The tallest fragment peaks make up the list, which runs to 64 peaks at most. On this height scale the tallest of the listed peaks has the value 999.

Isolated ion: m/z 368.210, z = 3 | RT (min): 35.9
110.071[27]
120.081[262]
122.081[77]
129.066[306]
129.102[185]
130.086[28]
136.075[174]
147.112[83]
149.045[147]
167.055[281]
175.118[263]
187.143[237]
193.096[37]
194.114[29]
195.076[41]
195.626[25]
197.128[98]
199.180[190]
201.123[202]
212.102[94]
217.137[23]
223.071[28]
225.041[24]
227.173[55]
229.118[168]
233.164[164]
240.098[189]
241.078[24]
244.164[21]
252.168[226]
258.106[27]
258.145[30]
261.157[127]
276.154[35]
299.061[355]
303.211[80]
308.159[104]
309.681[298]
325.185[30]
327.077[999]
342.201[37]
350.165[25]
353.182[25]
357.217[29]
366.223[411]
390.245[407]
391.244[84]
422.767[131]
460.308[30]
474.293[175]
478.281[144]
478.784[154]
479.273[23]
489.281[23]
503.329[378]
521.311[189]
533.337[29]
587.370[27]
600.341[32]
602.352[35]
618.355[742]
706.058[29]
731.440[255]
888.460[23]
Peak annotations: y1 +R at 175.118; y2 +K at 303.211; y3 +S at 390.245; y3 2+ at 195.626; y4 +L at 503.329; y4 2+ at 252.168; y5 +D at 618.355; y5 2+ at 309.681; y6 +L at 731.440; y6 2+ at 366.223; y7 2+ +I at 422.767; b2 +EQ at 258.106; y5-H2O at 600.341; y6-H2O 2+ at 357.217; y8-NH3 2+ at 478.281; b2-H2O at 240.098; b2-NH3 at 241.078; b3-H2O at 353.182; internal ILD at 342.201; y8-NH3 2+ isotope at 478.784
Putative IDs:
1) EQILDLSKR isolated at M+1	0.90
Elemental formula: C47H84N14O16
Explained intensity: 42%
Measured neutral mass: 1101.608 Da (M+1 peak)

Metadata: The sample was prepared from Homo sapiens. Peptides were generated by digestion with trypsin. The technique used to fragment the peptides was HCD.